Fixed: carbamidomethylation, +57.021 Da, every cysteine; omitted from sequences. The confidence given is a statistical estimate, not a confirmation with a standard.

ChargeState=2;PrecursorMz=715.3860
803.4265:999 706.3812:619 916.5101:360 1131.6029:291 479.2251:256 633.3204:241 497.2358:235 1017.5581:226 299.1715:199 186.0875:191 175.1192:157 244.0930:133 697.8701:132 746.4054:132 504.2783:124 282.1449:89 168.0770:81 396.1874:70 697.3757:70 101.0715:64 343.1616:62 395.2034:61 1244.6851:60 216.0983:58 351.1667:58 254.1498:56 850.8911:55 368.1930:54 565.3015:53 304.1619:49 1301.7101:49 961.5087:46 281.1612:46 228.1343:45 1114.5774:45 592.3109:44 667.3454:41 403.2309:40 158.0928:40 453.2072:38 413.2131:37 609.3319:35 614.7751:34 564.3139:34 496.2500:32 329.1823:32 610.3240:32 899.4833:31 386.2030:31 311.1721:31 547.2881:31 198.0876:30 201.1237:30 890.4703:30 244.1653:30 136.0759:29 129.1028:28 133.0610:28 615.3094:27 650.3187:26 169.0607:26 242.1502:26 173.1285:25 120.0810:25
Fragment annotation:
* 175.1192 = y1
* 304.1619 = y2
* 403.2309 = y3
* 504.2783 = y4
* 633.3204 = y5
* 746.4054 = y6
* 803.4265 = y7
* 916.5101 = y8
* 1017.5581 = y9
* 1131.6029 = y10
* 1244.6851 = y11
* 1301.7101 = y12
* 186.0875 = b2
* 299.1715 = b3
* 413.2131 = b4
* 386.2030 = y3-NH3
* 615.3094 = y5-H2O
* 899.4833 = y8-NH3
* 1114.5774 = y10-NH3
* 168.0770 = b2-H2O
* 169.0607 = b2-NH3
* 281.1612 = b3-H2O
* 282.1449 = b3-NH3
* 395.2034 = b4-H2O
* 396.1874 = b4-NH3
* 496.2500 = b5-H2O
* 497.2358 = b5-NH3
* 609.3319 = b6-H2O
* 610.3240 = b6-NH3
* 667.3454 = b7-NH3
* 101.0715 = a1
* 158.0928 = a2
* 706.3812 = p-H2O++
* 173.1285 = int TV-CO
* 198.0876 = int NT-H2O
* 201.1237 = int TV
* 216.0983 = int NT
* 228.1343 = int LN
* 311.1721 = int LNT-H2O
* 329.1823 = int LNT
Top candidate: QGLNTLGIETVER [very strong, 99%]
Share of listed intensity explained: 78%; Bonds covered: 12 of 12; Neutral mass: 1428.757 Da; Order taken from the database: none

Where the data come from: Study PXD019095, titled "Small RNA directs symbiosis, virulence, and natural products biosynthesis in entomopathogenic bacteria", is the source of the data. Sample from Photorhabdus laumondii. Proteins were subjected to digestion with trypsin. Spectrometer: Q Exactive.